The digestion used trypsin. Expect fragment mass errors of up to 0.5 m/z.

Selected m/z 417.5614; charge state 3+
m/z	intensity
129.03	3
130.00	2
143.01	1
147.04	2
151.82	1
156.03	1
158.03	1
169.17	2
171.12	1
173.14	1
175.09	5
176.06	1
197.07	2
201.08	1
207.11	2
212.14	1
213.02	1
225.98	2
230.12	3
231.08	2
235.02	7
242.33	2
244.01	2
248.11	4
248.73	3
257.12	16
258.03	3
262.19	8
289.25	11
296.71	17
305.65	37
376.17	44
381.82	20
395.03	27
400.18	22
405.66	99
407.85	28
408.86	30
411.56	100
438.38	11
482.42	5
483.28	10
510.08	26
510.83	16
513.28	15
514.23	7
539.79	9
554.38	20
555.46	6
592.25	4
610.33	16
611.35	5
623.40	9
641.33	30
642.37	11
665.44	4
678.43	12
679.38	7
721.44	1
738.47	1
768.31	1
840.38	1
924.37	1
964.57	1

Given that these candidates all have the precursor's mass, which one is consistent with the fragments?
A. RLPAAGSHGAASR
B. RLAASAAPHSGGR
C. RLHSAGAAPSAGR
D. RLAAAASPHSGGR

RLAAAASPHSGGR, labeled D. Count the b and y ions that match: 4 for A, 13 for B, 5 for C and 17 for D.

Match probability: 0.99
Annotated peaks: y1 = 175.09 | y5++ or y8+++ = 257.12 | y3 = 289.25 | y6-H2O++ = 296.71 | y6++ = 305.65 | y4 = 376.17 | precursor-H2O+++ = 411.56 | b9++ = 438.38 | b5 = 483.28 | b11++ = 510.08 | y5 = 513.28 | b6 = 554.38 | b6 isotope = 555.46 | y6 = 610.33 | y6 isotope = 611.35 | b7-H2O = 623.40 | b7 = 641.33 | b7 isotope = 642.37 | b8 = 738.47